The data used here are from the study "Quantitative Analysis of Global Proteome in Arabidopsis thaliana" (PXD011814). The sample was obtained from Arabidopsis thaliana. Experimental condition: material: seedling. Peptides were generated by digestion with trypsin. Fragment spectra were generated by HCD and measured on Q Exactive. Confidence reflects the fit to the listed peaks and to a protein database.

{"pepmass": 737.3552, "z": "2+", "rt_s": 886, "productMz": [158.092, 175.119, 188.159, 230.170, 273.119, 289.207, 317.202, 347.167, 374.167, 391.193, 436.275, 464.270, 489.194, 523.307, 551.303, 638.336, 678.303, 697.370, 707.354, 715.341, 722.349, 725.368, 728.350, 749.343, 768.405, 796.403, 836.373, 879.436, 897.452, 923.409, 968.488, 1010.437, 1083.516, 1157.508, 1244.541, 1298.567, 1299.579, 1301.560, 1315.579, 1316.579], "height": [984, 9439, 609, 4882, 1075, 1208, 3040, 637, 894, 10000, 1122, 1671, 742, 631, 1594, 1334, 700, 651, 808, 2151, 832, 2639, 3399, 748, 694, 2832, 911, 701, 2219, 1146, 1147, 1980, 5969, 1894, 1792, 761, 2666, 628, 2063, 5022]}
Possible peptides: {"[TMT6plex]-SFSSSATADTDR": 0.99}
Modified residues: a TMT 6/10/11-plex tag on the N-terminus | Elemental formula: C57[13C]4H97N16[15N]O25 | Mass error: +0.8 ppm | Matched intensity: 83% | Backbone bonds with an ion: 10 of 11 | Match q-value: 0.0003 | Stretches of unproven order: T10-D11
Peak identities:
158.092,y(1)-NH3
175.119,y(1)
230.170,whole tag
273.119,y(2)-NH3
289.207,a(1)
317.202,b(1)
374.167,y(3)-NH3
391.193,y(3)
436.275,a(2)
464.270,b(2)
489.194,y(4)-NH3
523.307,a(3)
551.303,b(3)
638.336,b(4)
678.303,y(6)
697.370,a(5)
707.354,b(5)-H2O
725.368,b(5)
728.350,precursor-H2O++
749.343,y(7)
768.405,a(6)
796.403,b(6)
836.373,y(8)
879.436,b(7)-H2O
897.452,b(7)
923.409,y(9)
968.488,b(8)
1010.437,y(10)
1083.516,b(9)
1157.508,y(11)
1299.579,b(11)